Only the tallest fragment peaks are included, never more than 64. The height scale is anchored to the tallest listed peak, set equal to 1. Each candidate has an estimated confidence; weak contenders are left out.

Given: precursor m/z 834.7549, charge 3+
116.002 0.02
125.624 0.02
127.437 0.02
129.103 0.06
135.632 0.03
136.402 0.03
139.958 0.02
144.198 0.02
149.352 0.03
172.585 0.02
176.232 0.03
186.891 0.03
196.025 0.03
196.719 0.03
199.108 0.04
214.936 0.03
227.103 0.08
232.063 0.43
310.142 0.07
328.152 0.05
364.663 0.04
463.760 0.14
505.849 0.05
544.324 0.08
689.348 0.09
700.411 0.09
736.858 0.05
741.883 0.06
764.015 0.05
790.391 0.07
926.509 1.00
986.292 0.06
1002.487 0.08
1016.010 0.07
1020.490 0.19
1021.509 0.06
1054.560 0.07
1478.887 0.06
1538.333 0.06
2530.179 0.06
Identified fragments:
544.324: y5
700.411: y7
926.509: y9
463.760: y9++
1054.560: y10
741.883: y14++
689.348: b7
790.391: b8
1020.490: b10
1002.487: b10-H2O
199.108: int. EP-CO
227.103: int. EP
310.142: int. TEP-H2O
328.152: int. TEP
Shortlist:
1. TETSKAATTEPETTQPEGVVVNGR (fairly confident)
Modifications: none
Intensity explained: 59%
Backbone bonds with an ion: 7 of 23
Protein: Beta-adducin (ADD2, P35612)
Protein positions: 629-652

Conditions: Origin (species): Homo sapiens. Peptides were produced with trypsin as the protease. Dissociation method: HCD.